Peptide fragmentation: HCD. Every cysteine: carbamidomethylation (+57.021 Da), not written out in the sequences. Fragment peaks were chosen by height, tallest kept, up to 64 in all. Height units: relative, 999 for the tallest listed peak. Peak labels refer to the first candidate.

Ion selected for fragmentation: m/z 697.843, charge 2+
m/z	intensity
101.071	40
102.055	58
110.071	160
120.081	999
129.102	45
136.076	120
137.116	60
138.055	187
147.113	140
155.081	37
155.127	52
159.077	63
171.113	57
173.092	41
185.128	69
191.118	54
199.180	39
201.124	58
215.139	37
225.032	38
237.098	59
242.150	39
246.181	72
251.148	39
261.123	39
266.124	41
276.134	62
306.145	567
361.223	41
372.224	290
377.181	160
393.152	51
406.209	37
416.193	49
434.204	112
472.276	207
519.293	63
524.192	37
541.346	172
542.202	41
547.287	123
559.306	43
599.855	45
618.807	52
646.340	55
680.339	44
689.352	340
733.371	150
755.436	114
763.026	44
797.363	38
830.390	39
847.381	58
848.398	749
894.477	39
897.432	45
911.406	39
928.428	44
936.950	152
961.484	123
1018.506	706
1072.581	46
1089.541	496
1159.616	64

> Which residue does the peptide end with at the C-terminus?
Lysine (K).

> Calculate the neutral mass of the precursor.
Take the m/z, subtract 1.00728, multiply what remains by 2, and you get 1393.671 Da.

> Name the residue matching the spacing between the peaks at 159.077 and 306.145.
The spacing of 147.068 matches phenylalanine (F), whose residue mass is 147.068.

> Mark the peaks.
mz,ion
120.081,immonium F
848.398,y8
1018.506,y10
306.145,b3
1089.541,y11
472.276,y4
377.181,b4
733.371,y7
147.113,y1
547.287,b6
961.484,y9
434.204,b5
246.181,y2
159.077,b2
519.293,a6
276.134,internal-GFA
102.055,immonium E
171.113,internal-GI
646.340,y6
618.807,y12++
416.193,b5-H2O
129.102,y1-H2O
559.306,y5
242.150,internal-AGI
830.390,y8-H2O
406.209,a5

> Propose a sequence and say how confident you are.
TGFAGIDSSSPEVK (confidence 99%)

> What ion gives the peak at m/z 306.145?
Peak m/z 306.145 -> b3: the first 3 residues (TGF), charge 1+.

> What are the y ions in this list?
y1, y2, y4, y5, y6, y7, y8, y9, y10, y11 and y12.

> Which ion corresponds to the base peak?
The m/z 120.081 peak is immonium F, meaning the immonium ion of phenylalanine.